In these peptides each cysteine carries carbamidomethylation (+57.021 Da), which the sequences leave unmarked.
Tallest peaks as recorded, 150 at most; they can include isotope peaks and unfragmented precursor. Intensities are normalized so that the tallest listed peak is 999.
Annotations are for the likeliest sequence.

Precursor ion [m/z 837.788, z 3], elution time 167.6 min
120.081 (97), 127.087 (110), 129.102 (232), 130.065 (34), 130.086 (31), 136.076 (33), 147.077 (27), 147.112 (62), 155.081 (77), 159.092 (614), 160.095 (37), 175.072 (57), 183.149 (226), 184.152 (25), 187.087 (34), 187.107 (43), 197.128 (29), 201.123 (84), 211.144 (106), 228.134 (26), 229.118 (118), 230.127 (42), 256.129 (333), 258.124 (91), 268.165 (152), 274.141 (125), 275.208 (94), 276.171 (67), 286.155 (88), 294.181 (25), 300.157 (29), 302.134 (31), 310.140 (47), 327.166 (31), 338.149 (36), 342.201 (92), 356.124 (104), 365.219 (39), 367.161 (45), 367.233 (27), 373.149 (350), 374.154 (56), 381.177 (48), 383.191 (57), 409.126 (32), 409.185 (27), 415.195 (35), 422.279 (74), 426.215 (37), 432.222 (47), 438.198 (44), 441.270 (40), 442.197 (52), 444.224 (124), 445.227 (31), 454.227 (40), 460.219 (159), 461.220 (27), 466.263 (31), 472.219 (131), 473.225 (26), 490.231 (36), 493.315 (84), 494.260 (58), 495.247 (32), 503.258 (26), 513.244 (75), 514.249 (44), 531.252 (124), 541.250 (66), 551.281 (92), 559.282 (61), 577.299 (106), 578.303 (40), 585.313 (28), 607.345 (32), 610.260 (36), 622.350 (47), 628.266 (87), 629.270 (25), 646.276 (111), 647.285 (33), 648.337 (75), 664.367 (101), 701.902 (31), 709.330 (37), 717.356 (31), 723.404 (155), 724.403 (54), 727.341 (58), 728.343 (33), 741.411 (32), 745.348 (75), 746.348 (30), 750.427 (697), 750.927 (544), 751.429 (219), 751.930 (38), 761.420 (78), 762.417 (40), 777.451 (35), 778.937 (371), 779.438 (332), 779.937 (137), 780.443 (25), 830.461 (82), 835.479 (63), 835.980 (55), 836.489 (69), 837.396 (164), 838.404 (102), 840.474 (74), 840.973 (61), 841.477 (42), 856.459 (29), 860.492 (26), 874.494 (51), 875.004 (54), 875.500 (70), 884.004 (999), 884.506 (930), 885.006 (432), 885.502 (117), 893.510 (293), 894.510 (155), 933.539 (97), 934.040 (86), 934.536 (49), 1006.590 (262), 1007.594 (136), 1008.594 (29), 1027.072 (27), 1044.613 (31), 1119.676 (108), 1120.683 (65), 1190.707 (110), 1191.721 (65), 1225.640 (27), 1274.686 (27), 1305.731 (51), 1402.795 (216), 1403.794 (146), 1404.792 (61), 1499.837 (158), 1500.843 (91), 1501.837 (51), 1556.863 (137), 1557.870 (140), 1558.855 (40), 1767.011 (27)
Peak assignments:
* 147.112 = y_1
* 275.208 = y_2
* 422.279 = y_3
* 493.315 = y_4
* 622.350 = y_5
* 723.404 = y_6
* 893.510 = y_8
* 1006.590 = y_9
* 1119.676 = y_10
* 1190.707 = y_11
* 1305.731 = y_12
* 1402.795 = y_13
* 701.902 = y_13++
* 1499.837 = y_14
* 750.427 = y_14++
* 1556.863 = y_15
* 778.937 = y_15++
* 835.479 = y_16++
* 1767.011 = y_17
* 884.004 = y_17++
* 933.539 = y_18++
* 175.072 = b_2
* 274.141 = b_3
* 460.219 = b_4
* 531.252 = b_5
* 646.276 = b_6
* 745.348 = b_7
* 129.102 = y_1-H2O
* 130.086 = y_1-NH3
* 875.500 = y_8-H2O
* 741.411 = y_14-H2O++
* 256.129 = b_3-H2O
* 513.244 = b_5-H2O
* 628.266 = b_6-H2O
* 727.341 = b_7-H2O
* 147.077 = a_2
* 432.222 = a_4
* 503.258 = a_5
* 717.356 = a_7
* 127.087 = GP-CO internal
* 155.081 = GP internal
* 183.149 = PL-CO internal
* 187.107 = SV internal
* 197.128 = VP internal
* 211.144 = PL internal
* 230.127 = WA-CO internal
* 258.124 = WA internal
* 268.165 = PLG internal
* 276.171 = FK internal
* 286.155 = VW internal
* 300.157 = DAI internal
* 302.134 = TEA internal
* 310.140 = PPD internal
* 365.219 = PLGP internal
* 367.161 = GPPD internal
* 367.233 = VPLG internal
* 373.149 = WAD internal
* 381.177 = PPDA internal
* 383.191 = ADVP internal
* 444.224 = SVWA internal
* 472.219 = VWAD internal
* 494.260 = PPDAI internal
* 577.299 = PLGPPD internal
* 607.345 = PPDAIL internal
* 120.081 = F immonium
* 159.092 = W immonium
* 160.095 = W immonium M+1
* 184.152 = PL-CO internal M+1
* 374.154 = WAD internal M+1
* 445.227 = SVWA internal M+1
* 461.220 = b_4 M+1
* 473.225 = VWAD internal M+1
* 514.249 = b_5-H2O M+1
* 578.303 = PLGPPD internal M+1
* 629.270 = b_6-H2O M+1
* 724.403 = y_6 M+1
* 728.343 = b_7-H2O M+1
* 746.348 = b_7 M+1
* 750.927 = y_14++ M+1
* 751.429 = y_14++ M+2
* 751.930 = y_14++ M+3
* 779.438 = y_15++ M+1
* 779.937 = y_15++ M+2
* 780.443 = y_15++ M+3
* 835.980 = y_16++ M+1
* 836.489 = y_16++ M+2
* 884.506 = y_17++ M+1
* 885.006 = y_17++ M+2
* 885.502 = y_17++ M+3
* 894.510 = y_8 M+1
* 934.040 = y_18++ M+1
* 934.536 = y_18++ M+2
* 1007.594 = y_9 M+1
* 1008.594 = y_9 M+2
* 1120.683 = y_10 M+1
* 1191.721 = y_11 M+1
* 1403.794 = y_13 M+1
* 1404.792 = y_13 M+2
* 1500.843 = y_14 M+1
* 1501.837 = y_14 M+2
* 1557.870 = y_15 M+1
ID: SSVWADVPLGPPDAILGITEAFKK (very high, 99%)
Modified residues: none
Elemental formula: C117H183N27O34
Theoretical neutral mass: 2510.3421 Da
Share of listed intensity explained: 84%
From protein: Aspartate aminotransferase (DPMN_173417, A0A9D4E5F0)
Observed mass: 2510.342 Da

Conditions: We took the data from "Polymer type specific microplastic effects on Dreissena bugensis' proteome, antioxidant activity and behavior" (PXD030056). The material is from Dreissena rostriformis bugensis. Recorded for this sample: material: digestive gland. Digest: trypsin. The instrument was Q Exactive HF-X.